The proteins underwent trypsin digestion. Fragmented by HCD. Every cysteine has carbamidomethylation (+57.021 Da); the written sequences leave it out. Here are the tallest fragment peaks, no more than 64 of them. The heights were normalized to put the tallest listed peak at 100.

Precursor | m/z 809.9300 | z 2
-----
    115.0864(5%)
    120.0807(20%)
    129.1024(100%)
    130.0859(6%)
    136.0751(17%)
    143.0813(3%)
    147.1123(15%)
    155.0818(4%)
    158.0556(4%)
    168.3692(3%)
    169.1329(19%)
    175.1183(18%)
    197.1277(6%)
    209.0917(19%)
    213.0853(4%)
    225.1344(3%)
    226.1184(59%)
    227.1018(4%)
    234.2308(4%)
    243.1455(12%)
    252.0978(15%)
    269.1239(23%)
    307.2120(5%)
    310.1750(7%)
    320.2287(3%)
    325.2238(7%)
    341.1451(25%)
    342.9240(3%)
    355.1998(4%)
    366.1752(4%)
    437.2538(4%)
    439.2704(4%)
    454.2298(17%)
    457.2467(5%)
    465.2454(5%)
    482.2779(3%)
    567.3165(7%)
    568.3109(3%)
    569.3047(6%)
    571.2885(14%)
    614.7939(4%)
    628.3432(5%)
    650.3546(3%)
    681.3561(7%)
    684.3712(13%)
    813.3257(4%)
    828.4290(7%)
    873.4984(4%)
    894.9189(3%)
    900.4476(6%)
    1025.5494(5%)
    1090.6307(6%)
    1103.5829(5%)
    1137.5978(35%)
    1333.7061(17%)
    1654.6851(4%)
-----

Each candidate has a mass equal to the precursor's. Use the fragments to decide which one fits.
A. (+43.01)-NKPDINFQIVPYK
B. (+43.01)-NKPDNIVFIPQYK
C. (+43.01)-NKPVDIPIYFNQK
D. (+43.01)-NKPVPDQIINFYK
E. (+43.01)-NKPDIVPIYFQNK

(D)
Count the b and y ions that match: 4 for A, 4 for B, 6 for C, 10 for D and 3 for E.

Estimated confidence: 99%
Assignments:
mz,ion
120.0807,imm(F)
129.1024,y1-H2O+
130.0859,y1-NH3+
136.0751,imm(Y)
147.1123,y1+
158.0556,b1+
269.1239,b2-NH3+
310.1750,y2+
325.2238,KPV internal
341.1451,PDQ internal
366.1752,b3-NH3+
454.2298,PDQI internal
457.2467,y3+
465.2454,b4-NH3+
482.2779,b4+
567.3165,PDQII internal
569.3047,y9++
571.2885,y4+
650.3546,PVPDQI internal
681.3561,PDQIIN internal
684.3712,y5+
1137.5978,y9+
1333.7061,y11+